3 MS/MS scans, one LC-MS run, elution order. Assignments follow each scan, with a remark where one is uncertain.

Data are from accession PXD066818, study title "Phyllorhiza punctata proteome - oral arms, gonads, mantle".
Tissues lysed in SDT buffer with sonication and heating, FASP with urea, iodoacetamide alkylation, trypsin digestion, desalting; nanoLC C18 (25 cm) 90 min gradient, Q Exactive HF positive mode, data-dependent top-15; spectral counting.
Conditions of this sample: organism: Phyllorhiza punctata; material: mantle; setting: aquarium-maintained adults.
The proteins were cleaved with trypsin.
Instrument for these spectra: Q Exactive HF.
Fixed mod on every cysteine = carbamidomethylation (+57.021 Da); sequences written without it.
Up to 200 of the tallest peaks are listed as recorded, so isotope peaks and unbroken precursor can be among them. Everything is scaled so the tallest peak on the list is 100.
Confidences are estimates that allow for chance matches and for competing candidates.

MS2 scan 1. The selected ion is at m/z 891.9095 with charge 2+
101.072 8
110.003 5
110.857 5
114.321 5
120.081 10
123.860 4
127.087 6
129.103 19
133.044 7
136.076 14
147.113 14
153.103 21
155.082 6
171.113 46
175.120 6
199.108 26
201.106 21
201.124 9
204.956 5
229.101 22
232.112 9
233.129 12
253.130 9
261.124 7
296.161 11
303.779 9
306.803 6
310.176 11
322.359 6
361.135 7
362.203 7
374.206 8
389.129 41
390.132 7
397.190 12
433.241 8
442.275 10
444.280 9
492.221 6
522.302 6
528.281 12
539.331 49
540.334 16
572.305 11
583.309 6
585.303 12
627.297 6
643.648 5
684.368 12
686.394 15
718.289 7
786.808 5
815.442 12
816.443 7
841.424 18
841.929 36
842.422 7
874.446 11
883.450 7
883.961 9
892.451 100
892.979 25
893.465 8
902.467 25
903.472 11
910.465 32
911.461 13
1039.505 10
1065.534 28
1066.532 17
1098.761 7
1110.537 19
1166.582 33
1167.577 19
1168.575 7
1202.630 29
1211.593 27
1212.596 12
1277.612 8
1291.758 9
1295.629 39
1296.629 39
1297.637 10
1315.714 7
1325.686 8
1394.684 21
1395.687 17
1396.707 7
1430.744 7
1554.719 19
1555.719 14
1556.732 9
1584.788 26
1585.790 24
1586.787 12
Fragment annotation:
mz,ion
120.081,imm F
133.044,imm C(cam)
136.076,imm Y
175.120,y1
201.106,a2
229.101,b2
361.135,a3
389.129,b3
390.132,b3 iso1
442.275,y4
522.302,y5-NH3
539.331,y5
540.334,y5 iso1
718.289,b6
1065.534,y9
1066.532,y9 iso1
1166.582,y10
1167.577,y10 iso1
1168.575,y10 iso2
1277.612,y11-H2O
1295.629,y11
1296.629,y11 iso1
1297.637,y11 iso2
1394.684,y12
1395.687,y12 iso1
1554.719,y13
1555.719,y13 iso1
1556.732,y13 iso2
Shortlist:
#1 PMCVETFSEYPPLGR (prob. 99%)
Chemical formula: C79H119N19O24S2
Precursor error: -4.1 ppm
Neutral mass: 1781.804 Da

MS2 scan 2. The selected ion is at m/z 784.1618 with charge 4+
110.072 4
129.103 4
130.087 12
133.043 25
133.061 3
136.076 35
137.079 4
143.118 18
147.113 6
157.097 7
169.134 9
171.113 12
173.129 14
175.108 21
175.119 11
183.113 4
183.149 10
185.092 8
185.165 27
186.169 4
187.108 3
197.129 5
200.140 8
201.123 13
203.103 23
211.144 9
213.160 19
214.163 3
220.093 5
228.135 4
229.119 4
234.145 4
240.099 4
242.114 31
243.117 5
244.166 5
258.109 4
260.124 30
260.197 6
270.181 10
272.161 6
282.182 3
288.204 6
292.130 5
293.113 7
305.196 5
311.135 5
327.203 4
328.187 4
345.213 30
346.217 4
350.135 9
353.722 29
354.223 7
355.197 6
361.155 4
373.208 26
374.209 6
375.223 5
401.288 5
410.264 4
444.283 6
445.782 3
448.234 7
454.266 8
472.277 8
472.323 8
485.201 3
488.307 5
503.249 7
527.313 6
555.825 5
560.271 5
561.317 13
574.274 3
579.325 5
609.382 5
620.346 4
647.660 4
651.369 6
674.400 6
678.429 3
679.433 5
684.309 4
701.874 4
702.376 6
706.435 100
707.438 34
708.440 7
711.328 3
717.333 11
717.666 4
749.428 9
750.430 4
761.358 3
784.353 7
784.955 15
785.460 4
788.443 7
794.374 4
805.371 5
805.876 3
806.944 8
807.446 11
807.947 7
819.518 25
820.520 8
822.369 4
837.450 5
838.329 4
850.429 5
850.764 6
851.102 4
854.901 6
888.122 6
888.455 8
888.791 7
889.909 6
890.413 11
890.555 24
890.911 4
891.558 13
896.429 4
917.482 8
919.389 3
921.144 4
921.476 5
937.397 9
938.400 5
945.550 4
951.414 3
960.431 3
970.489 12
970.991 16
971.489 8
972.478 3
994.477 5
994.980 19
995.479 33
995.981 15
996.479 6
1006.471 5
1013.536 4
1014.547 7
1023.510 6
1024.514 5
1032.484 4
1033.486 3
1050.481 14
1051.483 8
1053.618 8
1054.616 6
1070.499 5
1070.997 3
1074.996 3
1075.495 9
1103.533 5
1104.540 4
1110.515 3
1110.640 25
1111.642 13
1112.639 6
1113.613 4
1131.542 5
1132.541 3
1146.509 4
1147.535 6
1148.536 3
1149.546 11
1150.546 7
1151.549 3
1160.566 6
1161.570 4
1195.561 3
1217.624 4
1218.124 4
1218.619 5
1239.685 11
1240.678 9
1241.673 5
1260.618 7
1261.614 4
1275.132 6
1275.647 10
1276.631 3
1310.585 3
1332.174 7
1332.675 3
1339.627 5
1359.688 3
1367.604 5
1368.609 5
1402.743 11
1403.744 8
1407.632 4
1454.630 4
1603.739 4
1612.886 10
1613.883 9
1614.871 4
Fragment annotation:
mz,ion
110.072,imm H
129.103,internal GV-CO
136.076,imm Y
137.079,imm Y iso1
143.118,internal GI-CO
157.097,internal GV
169.134,internal VP-CO
171.113,internal GI
175.108,a2
175.119,y1
183.113,internal T[-18.0106]V
183.149,internal PI-CO
185.092,b2-H2O
185.165,internal IV-CO
186.169,internal IV-CO iso1
187.108,internal VS
197.129,internal VP
201.123,internal LD-CO
203.103,b2
211.144,internal PI
213.160,internal IV
214.163,internal IV iso1
229.119,internal LD
242.114,b3-H2O
243.117,b3-H2O iso1
260.124,b3
270.181,internal GIV
272.161,internal TGI
282.182,internal ALP
288.204,y2
292.130,internal GYA
293.113,internal YE
305.196,y5(2+)
328.187,internal VLD
345.213,a4
346.217,a4 iso1
350.135,internal YEG
353.722,y6(2+)
354.223,y6(2+) iso1
355.197,b4-H2O
373.208,b4
374.209,internal PIY
401.288,y3
410.264,y7(2+)
444.283,a5
445.782,y8(2+)
454.266,b5-H2O
472.277,b5
472.323,y4
503.249,internal PIYE
527.313,y9(2+)
555.825,y10(2+)
560.271,internal PIYEG
609.382,y5
620.346,y11(2+)
701.874,y12(2+)
702.376,y12(2+) iso1
706.435,y6
707.438,y6 iso1
708.440,y6 iso2
806.944,y14(2+)
807.446,y14(2+) iso1
807.947,y14(2+) iso2
819.518,y7
820.520,y7 iso1
850.429,y24(3+)
850.764,y24(3+) iso1
851.102,y24(3+) iso2
890.555,y8
891.558,y8 iso1
921.144,y26(3+)
921.476,y26(3+) iso1
1053.618,y9
1054.616,y9 iso1
1110.640,y10
1111.642,y10 iso1
1112.639,y10 iso2
1217.624,y23(2+)
1218.124,y23(2+) iso1
1218.619,y23(2+) iso2
1239.685,y11
1240.678,y11 iso1
1241.673,y11 iso2
1275.132,y24(2+)
1402.743,y12
1403.744,y12 iso1
1612.886,y14
1613.883,y14 iso1
Shortlist:
#1 TTGIVLDSGDGVSHT[-18.0106]VPIYEGYALPHAILR (prob. 30%)
#2 TTGIVLDSGDGVSHT[-18.0106]VPIYEGYALPHAIIR (prob. 30%)
#3 TTGIVLD[-18.0106]SGDGVSHTVPIYEGYALPHAILR (prob. 5%)
#4 TTGIVLDSGD[-18.0106]GVSHTVPIYEGYALPHAILR (prob. 5%)
Neutral mass: 3132.618 Da

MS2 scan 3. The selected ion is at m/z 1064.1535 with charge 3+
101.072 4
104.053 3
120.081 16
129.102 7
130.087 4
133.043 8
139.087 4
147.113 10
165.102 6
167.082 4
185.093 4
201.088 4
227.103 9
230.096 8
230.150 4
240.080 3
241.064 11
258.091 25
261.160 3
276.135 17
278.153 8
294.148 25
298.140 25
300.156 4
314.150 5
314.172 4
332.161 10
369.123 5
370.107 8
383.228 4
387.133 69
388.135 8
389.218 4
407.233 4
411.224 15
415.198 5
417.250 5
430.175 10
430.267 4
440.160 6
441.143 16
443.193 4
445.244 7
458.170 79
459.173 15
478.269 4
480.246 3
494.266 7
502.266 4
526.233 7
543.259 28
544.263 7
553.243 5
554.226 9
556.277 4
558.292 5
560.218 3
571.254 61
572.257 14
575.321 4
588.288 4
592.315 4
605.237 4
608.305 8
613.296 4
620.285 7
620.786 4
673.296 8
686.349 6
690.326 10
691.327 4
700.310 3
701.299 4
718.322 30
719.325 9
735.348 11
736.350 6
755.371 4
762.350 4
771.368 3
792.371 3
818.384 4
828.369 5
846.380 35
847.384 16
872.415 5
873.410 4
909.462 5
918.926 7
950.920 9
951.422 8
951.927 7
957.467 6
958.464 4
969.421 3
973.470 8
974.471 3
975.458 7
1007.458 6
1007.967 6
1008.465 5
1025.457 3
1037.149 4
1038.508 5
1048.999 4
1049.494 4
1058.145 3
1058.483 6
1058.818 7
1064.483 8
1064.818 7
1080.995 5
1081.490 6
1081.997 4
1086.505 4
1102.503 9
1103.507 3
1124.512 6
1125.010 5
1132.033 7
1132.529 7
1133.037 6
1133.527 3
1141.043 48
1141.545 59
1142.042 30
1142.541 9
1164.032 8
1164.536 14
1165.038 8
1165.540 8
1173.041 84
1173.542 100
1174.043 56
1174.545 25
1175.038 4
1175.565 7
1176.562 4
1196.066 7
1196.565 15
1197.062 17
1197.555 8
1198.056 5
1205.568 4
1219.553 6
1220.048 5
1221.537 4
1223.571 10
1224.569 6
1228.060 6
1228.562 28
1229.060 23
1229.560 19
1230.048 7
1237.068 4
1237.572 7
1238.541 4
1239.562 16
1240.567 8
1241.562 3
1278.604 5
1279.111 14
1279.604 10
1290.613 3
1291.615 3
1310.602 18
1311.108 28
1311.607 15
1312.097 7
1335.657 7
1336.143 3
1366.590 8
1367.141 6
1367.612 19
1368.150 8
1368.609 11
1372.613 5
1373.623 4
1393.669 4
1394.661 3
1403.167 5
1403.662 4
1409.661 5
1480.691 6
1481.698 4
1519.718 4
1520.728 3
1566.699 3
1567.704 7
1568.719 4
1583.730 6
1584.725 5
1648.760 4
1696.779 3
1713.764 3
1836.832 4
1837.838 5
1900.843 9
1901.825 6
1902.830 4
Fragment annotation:
mz,ion
101.072,imm Q
104.053,imm M
120.081,imm F
129.102,y1-H2O
130.087,y1-NH3
133.043,a1
147.113,y1
230.096,a2
240.080,b2-H2O
258.091,b2
278.153,y2
369.123,b3-H2O
387.133,b3
388.135,b3 iso1
478.269,y4
592.315,y5
755.371,y6
957.467,y8
958.464,y8 iso1
1058.145,prec-H2O(3+)
1058.483,prec-H2O(3+) iso1
1058.818,prec-H2O(3+) iso2
1086.505,y9
1205.568,y10-H2O
1223.571,y10
1224.569,y10 iso1
1393.669,y25-H2O(2+)
1696.779,y15
Shortlist:
#1 CPESLFQPSFLGMESTGVHETTYNSIMK (prob. 90%)
Chemical formula: C139H212N34O46S3
Precursor error: -2.2 ppm
Neutral mass: 3189.439 Da